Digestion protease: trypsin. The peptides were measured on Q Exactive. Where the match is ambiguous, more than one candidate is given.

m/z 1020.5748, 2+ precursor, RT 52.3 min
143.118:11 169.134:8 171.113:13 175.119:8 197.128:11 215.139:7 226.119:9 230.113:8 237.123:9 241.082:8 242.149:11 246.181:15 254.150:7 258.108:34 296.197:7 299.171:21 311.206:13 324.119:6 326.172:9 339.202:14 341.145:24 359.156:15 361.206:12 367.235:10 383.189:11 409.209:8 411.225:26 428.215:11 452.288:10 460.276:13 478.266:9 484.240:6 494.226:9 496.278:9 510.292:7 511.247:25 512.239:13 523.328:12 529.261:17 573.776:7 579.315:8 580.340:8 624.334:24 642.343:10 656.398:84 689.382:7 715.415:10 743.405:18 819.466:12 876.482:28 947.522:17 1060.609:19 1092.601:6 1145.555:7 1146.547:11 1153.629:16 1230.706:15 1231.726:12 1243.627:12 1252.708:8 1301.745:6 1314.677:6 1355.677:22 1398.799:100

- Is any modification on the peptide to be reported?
  Nope.

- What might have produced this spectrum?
    GIQETLPAGILAGYPVVDVK (99%)

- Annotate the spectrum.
  246.181 y2+ +VK | 361.206 y3+ +D | 460.276 y4+ +V | 656.398 y6+ +PV | 819.466 y7+ +Y | 876.482 y8+ +G | 947.522 y9+ +A | 1060.609 y10+ +L | 1230.706 y12+ +GI | 1301.745 y13+ +A | 1398.799 y14+ +P | 171.113 b2+ +GI | 299.171 b3+ +Q | 428.215 b4+ +E | 529.261 b5+ +T | 642.343 b6+ +L | 511.247 b5-H2O+ | 512.239 b5-NH3+ | 624.334 b6-H2O+ | 143.118 a2+ | 169.134 internal PV-CO | 197.128 internal PV | 215.139 internal TL | 226.119 internal PAG | 230.113 internal QE-CO | 242.149 internal IQ | 258.108 internal QE | 296.197 internal PVV | 339.202 internal LPAG | 341.145 internal QET-H2O | 359.156 internal QET | 411.225 internal PVVD | 452.288 internal PAGIL | 510.292 internal PVVDV

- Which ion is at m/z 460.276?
  The signal at m/z 460.276 is annotated y4+: the last 4 residues (VDVK), charge 1+.

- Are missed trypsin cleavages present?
  Zero missed sites.

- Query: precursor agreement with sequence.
  The error is +2.3 ppm, given a calculated m/z of 1020.5724.